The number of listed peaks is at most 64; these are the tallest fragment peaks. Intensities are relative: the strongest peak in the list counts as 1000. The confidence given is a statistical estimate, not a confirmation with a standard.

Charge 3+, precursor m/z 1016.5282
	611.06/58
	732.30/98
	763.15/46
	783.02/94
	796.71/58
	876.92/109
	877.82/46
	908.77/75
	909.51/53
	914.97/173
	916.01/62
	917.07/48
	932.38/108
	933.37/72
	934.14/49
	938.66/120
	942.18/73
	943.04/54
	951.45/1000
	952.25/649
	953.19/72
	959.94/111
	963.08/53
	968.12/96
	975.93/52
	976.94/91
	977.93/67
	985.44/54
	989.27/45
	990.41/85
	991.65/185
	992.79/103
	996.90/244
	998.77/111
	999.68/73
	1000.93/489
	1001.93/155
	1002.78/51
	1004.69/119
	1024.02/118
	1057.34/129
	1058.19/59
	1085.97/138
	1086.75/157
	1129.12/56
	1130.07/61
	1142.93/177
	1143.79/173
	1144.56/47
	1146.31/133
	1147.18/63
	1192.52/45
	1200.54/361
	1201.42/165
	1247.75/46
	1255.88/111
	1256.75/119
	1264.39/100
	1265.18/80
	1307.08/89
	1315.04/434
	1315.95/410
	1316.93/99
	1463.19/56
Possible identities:
#1 YAAITQDNGLVPIVEPEILLDGDHGIER [90%]
Modified residues: none
Molecular formula: C135H215N35O45
Calculated monoisotopic mass: 3046.5611 Da
Precursor mass error: +0.5 ppm
Share of listed intensity explained: 36%
Cleavages seen: 9 of 27
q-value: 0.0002
Order not fixed by the main ion series: Y1-A2, T5-Q6, G9-L10, P12-E15, P16-R28
Matched peaks: y17²⁺ at 951.45 | y18²⁺ at 1000.93 | y24²⁺ at 1315.04 | y22²⁺ at 1200.54 | y21²⁺ at 1142.93 | y25³⁺ at 914.97 | y20²⁺ at 1085.97 | y26³⁺ at 938.66 | y23-H2O²⁺ at 1255.88 | y13²⁺ at 732.30

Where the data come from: Peptides were generated by digestion with trypsin. MS/MS fragmentation: CID. Expect fragment mass errors of up to 0.5 m/z.